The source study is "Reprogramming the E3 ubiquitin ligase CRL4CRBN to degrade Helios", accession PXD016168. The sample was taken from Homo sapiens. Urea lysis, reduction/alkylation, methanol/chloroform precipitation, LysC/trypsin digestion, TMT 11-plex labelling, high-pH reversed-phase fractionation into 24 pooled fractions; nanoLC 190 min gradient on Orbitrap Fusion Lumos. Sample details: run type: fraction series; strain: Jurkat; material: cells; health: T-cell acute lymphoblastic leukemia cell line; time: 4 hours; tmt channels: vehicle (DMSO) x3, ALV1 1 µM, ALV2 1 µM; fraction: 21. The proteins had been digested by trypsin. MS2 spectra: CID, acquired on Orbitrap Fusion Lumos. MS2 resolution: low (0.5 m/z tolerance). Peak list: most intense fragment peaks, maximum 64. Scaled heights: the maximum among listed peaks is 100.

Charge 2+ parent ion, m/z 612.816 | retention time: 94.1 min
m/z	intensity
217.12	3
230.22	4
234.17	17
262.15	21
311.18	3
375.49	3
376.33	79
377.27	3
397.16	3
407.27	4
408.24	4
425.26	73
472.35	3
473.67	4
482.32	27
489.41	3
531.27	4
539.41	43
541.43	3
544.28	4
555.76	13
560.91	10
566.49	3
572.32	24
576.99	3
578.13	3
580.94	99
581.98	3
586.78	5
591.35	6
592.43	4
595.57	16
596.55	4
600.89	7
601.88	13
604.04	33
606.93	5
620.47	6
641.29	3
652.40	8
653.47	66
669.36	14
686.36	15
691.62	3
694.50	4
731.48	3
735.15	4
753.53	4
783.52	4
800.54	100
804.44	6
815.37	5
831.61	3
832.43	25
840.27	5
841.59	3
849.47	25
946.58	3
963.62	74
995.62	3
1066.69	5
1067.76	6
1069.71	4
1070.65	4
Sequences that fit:
#1 NFYFNYK[TMT6plex] (almost certain)
Mods: a TMT 6/10/11-plex tag on K7
Bond coverage: 6 of 6
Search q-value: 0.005
Order not shown by the fragments: none
Peak annotations: 800.54 y4; 376.33 y1; 963.62 y5; 425.26 b3; 653.47 y3; 539.41 y2; 604.04 parent-18^2+; 482.32 y5^2+; 849.47 b6; 832.43 b6-17; 572.32 b4; 262.15 b2; 234.17 a2; 686.36 b5; 669.36 b5-17; 555.76 y6^2+; 783.52 y4-17; 544.28 a4; 407.27 b3-18; 397.16 a3; 377.27 y1 13C; 946.58 y5-17